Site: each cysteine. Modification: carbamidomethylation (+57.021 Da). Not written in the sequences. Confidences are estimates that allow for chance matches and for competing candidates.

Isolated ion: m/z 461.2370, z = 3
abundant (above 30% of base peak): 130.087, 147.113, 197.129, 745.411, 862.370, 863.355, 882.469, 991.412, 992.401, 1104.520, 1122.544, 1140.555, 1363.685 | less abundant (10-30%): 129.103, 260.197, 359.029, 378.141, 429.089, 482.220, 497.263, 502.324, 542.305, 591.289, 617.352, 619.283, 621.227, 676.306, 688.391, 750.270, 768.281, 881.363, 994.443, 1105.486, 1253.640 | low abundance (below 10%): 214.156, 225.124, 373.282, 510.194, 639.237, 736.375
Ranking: {"QLEEHGADELLK": 0.99}
Modifications: none
Formula: C59H96N16O22
Error: +0.5 ppm
Share of listed intensity explained: 64%
Bonds covered: 10 of 11
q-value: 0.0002
Precursor neutral mass: 1380.689 Da
Fragment ions:
129.10,y1-H2O+
130.09,y1-NH3+
147.11,y1+
214.16,a2+
225.12,b2-NH3+
260.20,y2+
373.28,y3+
502.32,y4+
617.35,y5+
619.28,b5-H2O+
676.31,b6-H2O+
688.39,y6+
745.41,y7+
862.37,b8-H2O+
863.36,b8-NH3+
882.47,y8+
991.41,b9-H2O+
992.40,b9-NH3+
1105.49,b10-NH3+
1122.54,y10-H2O+
1140.56,y10+
1253.64,y11+

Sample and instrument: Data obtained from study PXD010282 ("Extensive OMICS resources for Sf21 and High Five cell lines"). Species listed for the study: Spodoptera frugiperda and Trichoplusia ni. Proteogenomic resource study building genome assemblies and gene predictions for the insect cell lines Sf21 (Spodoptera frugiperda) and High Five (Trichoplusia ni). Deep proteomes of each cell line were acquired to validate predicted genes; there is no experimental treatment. The proteins were cleaved with trypsin. Processing: isotope clusters collapsed and converted to charge 1; other peaks left as measured.